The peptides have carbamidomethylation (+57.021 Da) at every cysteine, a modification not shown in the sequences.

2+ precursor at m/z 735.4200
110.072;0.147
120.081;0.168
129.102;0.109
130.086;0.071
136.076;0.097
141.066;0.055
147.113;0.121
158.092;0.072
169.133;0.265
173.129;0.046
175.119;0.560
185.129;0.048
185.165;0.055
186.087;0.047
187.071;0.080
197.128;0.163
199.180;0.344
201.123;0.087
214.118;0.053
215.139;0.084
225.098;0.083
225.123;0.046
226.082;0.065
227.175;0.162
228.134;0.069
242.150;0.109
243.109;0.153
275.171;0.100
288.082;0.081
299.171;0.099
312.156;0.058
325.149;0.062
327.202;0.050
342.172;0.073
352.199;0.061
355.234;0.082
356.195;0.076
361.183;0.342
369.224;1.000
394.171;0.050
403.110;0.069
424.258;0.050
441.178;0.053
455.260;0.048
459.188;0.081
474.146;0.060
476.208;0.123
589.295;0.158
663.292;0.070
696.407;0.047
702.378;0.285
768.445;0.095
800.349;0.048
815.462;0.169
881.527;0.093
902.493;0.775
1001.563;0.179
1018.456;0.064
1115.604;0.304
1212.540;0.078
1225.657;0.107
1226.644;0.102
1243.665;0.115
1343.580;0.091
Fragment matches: 175.119 -> y1 +R | 361.183 -> y3 +AD | 476.208 -> y4 +D | 589.295 -> y5 +L | 702.378 -> y6 +L | 815.462 -> y7 +I | 902.493 -> y8 +S | 1001.563 -> y9 +V | 1115.604 -> y10 +N | 1243.665 -> y11 +Q | 227.175 -> b2 +IL | 355.234 -> b3 +Q | 158.092 -> y1-NH3 | 459.188 -> y4-NH3 | 1225.657 -> y11-H2O | 1226.644 -> y11-NH3 | 199.180 -> a2 | 173.129 -> internal SI-CO | 187.071 -> internal DA | 201.123 -> internal SI | 214.118 -> internal NV | 242.150 -> internal LQ | 243.109 -> internal QN | 356.195 -> internal LQN | 455.260 -> internal LQNV
Top hit: ILQNVSILLDADR, very strong
Modifications: none; Chemical formula: C64H112N18O21; Theoretical neutral mass: 1468.8249 Da; Intensity explained: 53%; Cleavages seen: 10 of 12; Observed mass: 1468.825 Da

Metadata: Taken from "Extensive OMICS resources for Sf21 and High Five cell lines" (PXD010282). The study covers Spodoptera frugiperda and Trichoplusia ni. Experimental condition: strain: Sf21; material: cells; extract: tryptic peptides, high pH reversed-phase prefractionated; method: MaxQuant Andromeda peak list, HCD FTMS. For digestion, trypsin was used. Note that fragments of known charge are reported as if singly charged.